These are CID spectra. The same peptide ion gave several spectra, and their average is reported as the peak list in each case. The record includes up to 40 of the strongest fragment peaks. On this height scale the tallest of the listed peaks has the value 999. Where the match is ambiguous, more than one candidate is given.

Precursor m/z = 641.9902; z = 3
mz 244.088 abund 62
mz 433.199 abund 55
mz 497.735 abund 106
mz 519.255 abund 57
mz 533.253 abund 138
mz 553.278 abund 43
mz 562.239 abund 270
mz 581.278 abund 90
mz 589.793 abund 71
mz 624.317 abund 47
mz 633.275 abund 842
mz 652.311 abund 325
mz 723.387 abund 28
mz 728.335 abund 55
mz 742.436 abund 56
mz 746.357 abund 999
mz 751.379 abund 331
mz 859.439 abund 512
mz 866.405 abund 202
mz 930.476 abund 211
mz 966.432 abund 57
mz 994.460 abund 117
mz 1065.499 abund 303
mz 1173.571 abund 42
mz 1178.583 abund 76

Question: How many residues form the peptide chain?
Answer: 17 residues long.

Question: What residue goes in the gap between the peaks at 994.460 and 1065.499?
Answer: Gap: 71.039 | Match: alanine (A) | Residue mass: 71.037

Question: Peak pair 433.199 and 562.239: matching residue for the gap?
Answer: gap=129.040; residue=glutamate (E); residue mass=129.043

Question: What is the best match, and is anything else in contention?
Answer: LHSGWAVDQAILAEEER (prob. 0.99)

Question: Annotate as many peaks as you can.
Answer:
244.088: int. DQ
433.199: y3+
497.735: b9++
533.253: b10++
553.278: a5+
562.239: y4+
581.278: b5+
589.793: b11++
624.317: a6+
633.275: y5+
652.311: b6+
723.387: a7+
746.357: y6+
751.379: b7+
859.439: y7+
866.405: b8+
930.476: y8+
994.460: b9+
1065.499: b10+
1173.571: y10+
1178.583: b11+

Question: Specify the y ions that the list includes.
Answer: y3, y4, y5, y6, y7, y8 and y10.

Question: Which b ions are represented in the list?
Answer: b5, b6, b7, b8, b9, b10 and b11.

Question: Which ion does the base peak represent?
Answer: What appears at m/z 746.357 is y6+, namely the last 6 residues (LAEEER), charge 1+.